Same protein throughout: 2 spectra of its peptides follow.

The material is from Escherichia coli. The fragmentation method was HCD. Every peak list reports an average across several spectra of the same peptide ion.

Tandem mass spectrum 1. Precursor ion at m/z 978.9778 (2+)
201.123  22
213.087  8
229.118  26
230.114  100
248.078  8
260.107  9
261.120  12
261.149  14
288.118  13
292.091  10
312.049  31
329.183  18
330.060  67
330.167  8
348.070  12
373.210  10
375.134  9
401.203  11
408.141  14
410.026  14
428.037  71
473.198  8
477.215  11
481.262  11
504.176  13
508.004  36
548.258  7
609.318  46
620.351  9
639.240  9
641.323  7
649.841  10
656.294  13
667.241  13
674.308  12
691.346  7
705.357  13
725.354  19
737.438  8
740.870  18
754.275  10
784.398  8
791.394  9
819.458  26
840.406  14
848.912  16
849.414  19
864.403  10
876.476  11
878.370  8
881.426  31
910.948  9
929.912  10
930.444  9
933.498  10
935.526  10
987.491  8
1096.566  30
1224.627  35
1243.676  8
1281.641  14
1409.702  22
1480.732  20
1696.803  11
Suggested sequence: VMIHQPLGGYQGQATDIE
Match confidence: near certain, 99%
Peaks accounted for:
201.123  22 <unassigned>
213.087  8 <unassigned>
229.118  26 <unassigned>
230.114  100 <unassigned>
248.078  8 <unassigned>
260.107  9 <unassigned>
261.120  12 <unassigned>
261.149  14 <y2>
288.118  13 <int ATD>
292.091  10 <unassigned>
312.049  31 <unassigned>
329.183  18 <unassigned>
330.060  67 <unassigned>
330.167  8 <int TDI>
348.070  12 <unassigned>
373.210  10 <unassigned>
375.134  9 <unassigned>
401.203  11 <int ATDI>
408.141  14 <unassigned>
410.026  14 <unassigned>
428.037  71 <unassigned>
473.198  8 <unassigned>
477.215  11 <y4>
481.262  11 <b4>
504.176  13 <unassigned>
508.004  36 <unassigned>
548.258  7 <y5>
609.318  46 <b5>
620.351  9 <unassigned>
639.240  9 <unassigned>
641.323  7 <b12++>
649.841  10 <unassigned>
656.294  13 <unassigned>
667.241  13 <unassigned>
674.308  12 <unassigned>
691.346  7 <unassigned>
705.357  13 <b13++>
725.354  19 <unassigned>
737.438  8 <unassigned>
740.870  18 <b14++>
754.275  10 <unassigned>
784.398  8 <unassigned>
791.394  9 <b15++>
819.458  26 <b7>
840.406  14 <b16-NH3++>
848.912  16 <b16++>
849.414  19 <b16++ M+1>
864.403  10 <unassigned>
876.476  11 <b8>
878.370  8 <unassigned>
881.426  31 <unassigned>
910.948  9 <unassigned>
929.912  10 <unassigned>
930.444  9 <unassigned>
933.498  10 <b9>
935.526  10 <unassigned>
987.491  8 <unassigned>
1096.566  30 <b10>
1224.627  35 <b11>
1243.676  8 <unassigned>
1281.641  14 <b12>
1409.702  22 <b13>
1480.732  20 <b14>
1696.803  11 <b16>

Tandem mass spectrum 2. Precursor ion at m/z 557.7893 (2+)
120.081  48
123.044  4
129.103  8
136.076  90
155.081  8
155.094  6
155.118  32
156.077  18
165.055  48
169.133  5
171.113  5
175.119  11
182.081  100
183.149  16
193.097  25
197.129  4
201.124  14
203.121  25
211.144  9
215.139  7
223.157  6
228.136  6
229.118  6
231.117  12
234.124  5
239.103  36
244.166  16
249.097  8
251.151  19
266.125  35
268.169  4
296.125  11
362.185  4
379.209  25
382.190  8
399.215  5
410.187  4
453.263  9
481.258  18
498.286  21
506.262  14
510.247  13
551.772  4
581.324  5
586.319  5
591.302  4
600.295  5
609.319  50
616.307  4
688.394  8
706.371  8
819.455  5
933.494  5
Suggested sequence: VMIHQPLGGY
Match confidence: near certain, 99%
Peaks accounted for:
120.081  48 <unassigned>
123.044  4 <unassigned>
129.103  8 <unassigned>
136.076  90 <immonium Y>
155.081  8 <unassigned>
155.094  6 <unassigned>
155.118  32 <unassigned>
156.077  18 <unassigned>
165.055  48 <unassigned>
169.133  5 <unassigned>
171.113  5 <int LG>
175.119  11 <unassigned>
182.081  100 <y1>
183.149  16 <int PL-CO>
193.097  25 <unassigned>
197.129  4 <unassigned>
201.124  14 <unassigned>
203.121  25 <a2>
211.144  9 <int PL>
215.139  7 <unassigned>
223.157  6 <int IH-CO>
228.136  6 <int LGG>
229.118  6 <unassigned>
231.117  12 <b2>
234.124  5 <unassigned>
239.103  36 <y2>
244.166  16 <unassigned>
249.097  8 <unassigned>
251.151  19 <int IH>
266.125  35 <int HQ>
268.169  4 <int PLG>
296.125  11 <y3>
362.185  4 <unassigned>
379.209  25 <int IHQ>
382.190  8 <int MIH>
399.215  5 <unassigned>
410.187  4 <unassigned>
453.263  9 <a4>
481.258  18 <b4>
498.286  21 <unassigned>
506.262  14 <y5>
510.247  13 <int MIHQ>
551.772  4 <unassigned>
581.324  5 <a5>
586.319  5 <unassigned>
591.302  4 <b5-H2O>
600.295  5 <unassigned>
609.319  50 <b5>
616.307  4 <unassigned>
688.394  8 <unassigned>
706.371  8 <b6>
819.455  5 <b7>
933.494  5 <b9>

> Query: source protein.
ATP-dependent Clp protease proteolytic subunit (clpP, P0A6G7).

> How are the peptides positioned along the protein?
VMIHQPLGGY (133-142), VMIHQPLGGYQGQATDIE (133-150).

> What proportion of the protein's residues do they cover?
Covered: 18 of 207 residues = 9%.